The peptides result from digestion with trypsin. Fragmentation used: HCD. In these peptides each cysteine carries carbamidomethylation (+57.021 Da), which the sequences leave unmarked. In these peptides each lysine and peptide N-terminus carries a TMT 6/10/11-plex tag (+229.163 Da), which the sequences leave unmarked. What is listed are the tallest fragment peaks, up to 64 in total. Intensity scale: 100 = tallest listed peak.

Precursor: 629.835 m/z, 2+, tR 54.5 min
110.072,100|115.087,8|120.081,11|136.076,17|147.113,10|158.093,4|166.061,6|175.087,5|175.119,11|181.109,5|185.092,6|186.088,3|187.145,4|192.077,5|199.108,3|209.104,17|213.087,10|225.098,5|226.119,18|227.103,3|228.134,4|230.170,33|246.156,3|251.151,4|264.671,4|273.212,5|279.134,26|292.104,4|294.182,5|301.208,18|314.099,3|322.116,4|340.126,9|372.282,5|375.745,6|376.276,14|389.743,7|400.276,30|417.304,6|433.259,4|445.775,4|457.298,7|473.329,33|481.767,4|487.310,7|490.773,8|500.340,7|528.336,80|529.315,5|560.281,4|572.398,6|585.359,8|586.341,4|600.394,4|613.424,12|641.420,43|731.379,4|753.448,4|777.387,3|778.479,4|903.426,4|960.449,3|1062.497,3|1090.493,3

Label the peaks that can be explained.
m/z 110.07: imm H
m/z 528.34: b_3
m/z 641.42: b_4
m/z 230.17: whole tag
m/z 400.28: b_2
m/z 279.13: y_2
m/z 301.21: b_1
m/z 136.08: imm Y
m/z 613.42: a_4
m/z 213.09: int(DP)
m/z 340.13: int(HSD)
m/z 490.77: b_7++
m/z 500.34: a_3
m/z 389.74: b_5++
m/z 185.09: int(DP-CO)
m/z 372.28: a_2
m/z 225.10: int(HS)
m/z 273.21: a_1
m/z 481.77: b_7-H2O++
m/z 228.13: int(VQ)
m/z 251.15: int(IH)
m/z 778.48: b_5
m/z 322.12: int(HSD-H2O)
m/z 433.26: b_6++

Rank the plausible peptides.
AVQIHSDPY
Estimated confidence: secure, 98%